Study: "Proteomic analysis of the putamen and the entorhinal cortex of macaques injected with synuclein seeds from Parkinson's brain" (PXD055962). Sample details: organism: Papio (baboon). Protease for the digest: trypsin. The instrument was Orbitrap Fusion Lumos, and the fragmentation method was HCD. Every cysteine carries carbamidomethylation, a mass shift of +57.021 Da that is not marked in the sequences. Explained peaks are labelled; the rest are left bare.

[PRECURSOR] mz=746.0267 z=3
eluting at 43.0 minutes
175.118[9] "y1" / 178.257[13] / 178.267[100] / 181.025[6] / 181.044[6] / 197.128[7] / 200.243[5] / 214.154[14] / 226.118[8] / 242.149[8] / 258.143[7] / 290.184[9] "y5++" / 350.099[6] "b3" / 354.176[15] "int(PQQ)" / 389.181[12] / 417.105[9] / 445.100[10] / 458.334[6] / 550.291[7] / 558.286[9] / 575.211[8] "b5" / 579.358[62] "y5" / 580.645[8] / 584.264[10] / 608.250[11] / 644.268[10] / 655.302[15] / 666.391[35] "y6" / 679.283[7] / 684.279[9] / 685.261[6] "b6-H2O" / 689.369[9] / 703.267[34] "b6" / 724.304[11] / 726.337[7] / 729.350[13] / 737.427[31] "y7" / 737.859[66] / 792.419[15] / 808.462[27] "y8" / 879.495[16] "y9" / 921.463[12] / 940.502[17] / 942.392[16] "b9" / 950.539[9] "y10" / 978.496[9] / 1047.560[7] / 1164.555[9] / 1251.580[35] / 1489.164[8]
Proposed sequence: M(ox)SDPQQPAASEGAAAAASPPPLR [0.99]
Calculated monoisotopic mass: 2235.0590 Da | Explained intensity: 36% | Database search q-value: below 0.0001 | Protein match: Synaptic vesicle membrane protein VAT-1 homolog (VAT1, A0A096P5X1) | Protein positions: 35-57 | Order not shown by the fragments: M1-D3, P4-Q5, P7-A9, S10-A13, P19-L22